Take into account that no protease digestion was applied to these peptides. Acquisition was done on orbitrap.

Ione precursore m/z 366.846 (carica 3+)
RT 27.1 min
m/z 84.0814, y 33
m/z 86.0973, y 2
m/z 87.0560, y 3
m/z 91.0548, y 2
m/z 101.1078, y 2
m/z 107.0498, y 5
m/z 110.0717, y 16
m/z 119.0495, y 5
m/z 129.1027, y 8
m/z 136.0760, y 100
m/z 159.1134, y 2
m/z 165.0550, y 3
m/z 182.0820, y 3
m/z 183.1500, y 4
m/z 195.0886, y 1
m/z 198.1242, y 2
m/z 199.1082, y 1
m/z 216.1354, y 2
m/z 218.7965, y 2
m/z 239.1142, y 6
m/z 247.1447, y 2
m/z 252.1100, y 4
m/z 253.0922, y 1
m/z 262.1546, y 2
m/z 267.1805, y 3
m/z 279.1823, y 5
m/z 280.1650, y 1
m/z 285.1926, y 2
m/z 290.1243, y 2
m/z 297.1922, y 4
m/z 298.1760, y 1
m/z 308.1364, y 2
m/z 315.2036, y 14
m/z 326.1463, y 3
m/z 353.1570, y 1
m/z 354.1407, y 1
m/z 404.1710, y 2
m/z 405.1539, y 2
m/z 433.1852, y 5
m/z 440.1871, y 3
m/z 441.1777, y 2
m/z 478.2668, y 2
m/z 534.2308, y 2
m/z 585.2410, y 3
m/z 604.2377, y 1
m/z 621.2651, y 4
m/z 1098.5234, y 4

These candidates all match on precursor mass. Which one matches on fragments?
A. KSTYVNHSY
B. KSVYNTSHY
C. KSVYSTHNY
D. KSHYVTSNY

C, peptide KSVYSTHNY.

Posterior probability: 99%
Peak identities: 84.0814 = immonium K-17 | 87.0560 = immonium N | 101.1078 = a1 | 110.0717 = immonium H | 136.0760 = immonium Y | 182.0820 = y1 | 198.1242 = b2-18 | 199.1082 = b2-17 | 216.1354 = b2 | 239.1142 = int(TH) | 252.1100 = int(HN) | 297.1922 = b3-18 | 298.1760 = b3-17 | 308.1364 = int(STH-18) | 315.2036 = b3 | 326.1463 = int(STH) | 353.1570 = int(THN) | 433.1852 = y3 | 440.1871 = int(STHN) | 478.2668 = b4 | 534.2308 = y4 | 604.2377 = y5-17 | 621.2651 = y5 | 1098.5234 = precursor